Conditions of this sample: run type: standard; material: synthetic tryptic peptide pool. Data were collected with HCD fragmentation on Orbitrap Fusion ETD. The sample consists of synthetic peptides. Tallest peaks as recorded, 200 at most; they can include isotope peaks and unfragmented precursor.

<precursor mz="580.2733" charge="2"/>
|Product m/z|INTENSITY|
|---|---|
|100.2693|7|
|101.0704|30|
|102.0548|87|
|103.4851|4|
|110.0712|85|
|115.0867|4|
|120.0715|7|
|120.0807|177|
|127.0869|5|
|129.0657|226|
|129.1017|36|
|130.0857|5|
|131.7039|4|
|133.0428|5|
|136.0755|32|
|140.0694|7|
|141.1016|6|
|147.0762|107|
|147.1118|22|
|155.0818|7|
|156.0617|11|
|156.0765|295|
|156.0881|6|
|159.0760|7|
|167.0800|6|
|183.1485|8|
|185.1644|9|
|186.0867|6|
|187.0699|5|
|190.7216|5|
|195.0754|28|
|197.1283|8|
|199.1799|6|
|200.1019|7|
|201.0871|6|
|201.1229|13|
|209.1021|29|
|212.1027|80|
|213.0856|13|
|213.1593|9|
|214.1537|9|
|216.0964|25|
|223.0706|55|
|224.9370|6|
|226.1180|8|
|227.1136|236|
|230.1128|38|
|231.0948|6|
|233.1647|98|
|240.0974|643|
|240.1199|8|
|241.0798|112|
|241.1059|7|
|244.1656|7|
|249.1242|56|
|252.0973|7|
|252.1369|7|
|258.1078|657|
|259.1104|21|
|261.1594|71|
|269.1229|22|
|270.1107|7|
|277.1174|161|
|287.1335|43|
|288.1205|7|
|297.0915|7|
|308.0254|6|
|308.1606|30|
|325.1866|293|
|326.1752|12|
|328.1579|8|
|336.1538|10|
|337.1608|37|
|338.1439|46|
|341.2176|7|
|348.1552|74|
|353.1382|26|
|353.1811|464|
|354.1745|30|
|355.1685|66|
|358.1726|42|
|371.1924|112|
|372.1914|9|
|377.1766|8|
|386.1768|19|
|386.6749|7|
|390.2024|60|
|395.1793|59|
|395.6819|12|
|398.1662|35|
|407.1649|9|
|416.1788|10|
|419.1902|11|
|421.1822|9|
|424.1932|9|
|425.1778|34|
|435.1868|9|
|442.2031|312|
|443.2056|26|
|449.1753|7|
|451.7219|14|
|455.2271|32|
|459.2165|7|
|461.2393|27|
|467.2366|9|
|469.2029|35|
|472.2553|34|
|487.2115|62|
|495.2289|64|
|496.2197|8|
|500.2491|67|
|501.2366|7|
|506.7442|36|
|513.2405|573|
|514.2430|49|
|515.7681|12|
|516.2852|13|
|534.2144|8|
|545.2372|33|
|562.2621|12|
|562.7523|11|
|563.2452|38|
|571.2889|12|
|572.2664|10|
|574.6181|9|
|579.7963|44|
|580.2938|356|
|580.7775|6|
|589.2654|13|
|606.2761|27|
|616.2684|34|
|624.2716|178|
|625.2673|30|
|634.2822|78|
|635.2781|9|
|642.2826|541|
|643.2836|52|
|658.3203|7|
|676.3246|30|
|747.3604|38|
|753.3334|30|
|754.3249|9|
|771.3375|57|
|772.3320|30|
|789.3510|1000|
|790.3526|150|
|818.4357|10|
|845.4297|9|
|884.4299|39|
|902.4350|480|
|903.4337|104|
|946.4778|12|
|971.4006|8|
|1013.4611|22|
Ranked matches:
* EQIFEASQAH: 99%
Elemental formula: C50H74N14O18
Theoretical neutral mass: 1158.5306 Da
Precursor mass error: +1.3 ppm
Intensity explained: 77%
Bonds covered: 8 of 9
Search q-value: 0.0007
Residues whose order the peaks leave open: E1-Q2
What each peak is:
y1+ +H	156.0765
y2+ +A	227.1136
y3+ +Q	355.1685
y4+ +S	442.2031
y5+ +A	513.2405
y6+ +E	642.2826
y7+ +F	789.3510
y7++	395.1793
y8+ +I	902.4350
y8++	451.7219
b2+ +EQ	258.1078
b3+ +I	371.1924
y2-H2O+	209.1021
y3-H2O+	337.1608
y3-NH3+	338.1439
y4-H2O+	424.1932
y4-NH3+	425.1778
y5-H2O+	495.2289
y6-H2O+	624.2716
y7-H2O+	771.3375
y7-H2O++	386.1768
y8-H2O+	884.4299
y9-NH3+	1013.4611
y9-H2O++	506.7442
b2-H2O+	240.0974
b2-NH3+	241.0798
b3-H2O+	353.1811
b4-H2O+	500.2491
b4-NH3+	501.2366
a1+	102.0548
a2+	230.1128
internal-AS	159.0760
internal-QA	200.1019
internal-EA	201.0871
internal-SQ	216.0964
internal-IF-CO	233.1647
internal-FE-CO	249.1242
internal-FE-H2O	259.1104
internal-IF	261.1594
internal-ASQ-H2O	269.1229
internal-EAS-H2O	270.1107
internal-FE	277.1174
internal-ASQ	287.1335
internal-EAS	288.1205
internal-FEA	348.1552
internal-ASQA	358.1726
internal-IFE-H2O	372.1914
internal-IFE	390.2024
internal-EASQ	416.1788
internal-FEAS	435.1868
internal-IFEA	461.2393
imm Q	101.0704
imm H	110.0712
imm F	120.0807
y7-H2O++ M+1	386.6749
y7++ M+1	395.6819
y4+ M+1	443.2056
y5+ M+1	514.2430
y6-H2O+ M+1	625.2673
y6+ M+1	643.2836
y7-H2O+ M+1	772.3320
y7+ M+1	790.3526
y8+ M+1	903.4337